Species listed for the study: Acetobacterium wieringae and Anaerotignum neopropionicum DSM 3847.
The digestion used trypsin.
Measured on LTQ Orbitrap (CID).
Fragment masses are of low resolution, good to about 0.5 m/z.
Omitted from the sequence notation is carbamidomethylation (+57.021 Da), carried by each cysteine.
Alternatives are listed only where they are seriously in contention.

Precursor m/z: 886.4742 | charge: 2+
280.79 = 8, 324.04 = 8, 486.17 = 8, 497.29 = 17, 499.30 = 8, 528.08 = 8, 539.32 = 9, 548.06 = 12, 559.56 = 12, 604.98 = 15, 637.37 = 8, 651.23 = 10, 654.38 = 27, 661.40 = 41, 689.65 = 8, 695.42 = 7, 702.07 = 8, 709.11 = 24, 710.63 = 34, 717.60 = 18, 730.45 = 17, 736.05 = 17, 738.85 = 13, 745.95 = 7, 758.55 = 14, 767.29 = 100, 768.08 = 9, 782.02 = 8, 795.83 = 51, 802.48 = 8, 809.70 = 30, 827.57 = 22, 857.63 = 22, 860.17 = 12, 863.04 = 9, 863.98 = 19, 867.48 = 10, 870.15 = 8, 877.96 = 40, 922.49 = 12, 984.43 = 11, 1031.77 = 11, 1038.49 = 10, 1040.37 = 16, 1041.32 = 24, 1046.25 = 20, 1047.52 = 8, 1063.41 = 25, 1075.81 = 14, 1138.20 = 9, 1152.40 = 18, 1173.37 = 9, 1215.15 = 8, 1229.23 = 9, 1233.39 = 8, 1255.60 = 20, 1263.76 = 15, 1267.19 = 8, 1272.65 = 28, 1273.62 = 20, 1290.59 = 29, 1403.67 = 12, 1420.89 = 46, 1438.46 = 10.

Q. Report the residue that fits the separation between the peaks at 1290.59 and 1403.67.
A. Gap of 113.08 observed, consistent with residue mass 113.08 for leucine or isoleucine (L/I).

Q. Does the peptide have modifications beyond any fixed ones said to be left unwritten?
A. Nope.

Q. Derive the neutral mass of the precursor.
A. 1770.934 Da, obtained as 2 × (m/z − 1.00728).

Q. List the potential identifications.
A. VGVIIGGGSGHEPLFLGY (firm)

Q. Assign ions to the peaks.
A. {"499.30": "y4", "709.11": "y6", "1233.39": "y12", "1290.59": "y13", "1403.67": "y14", "539.32": "b6", "1063.41": "b12", "1420.89": "b15", "710.63": "b15^2", "767.29": "b16^2", "795.83": "b17^2", "1272.65": "y13-H2O", "1255.60": "b14-H2O"}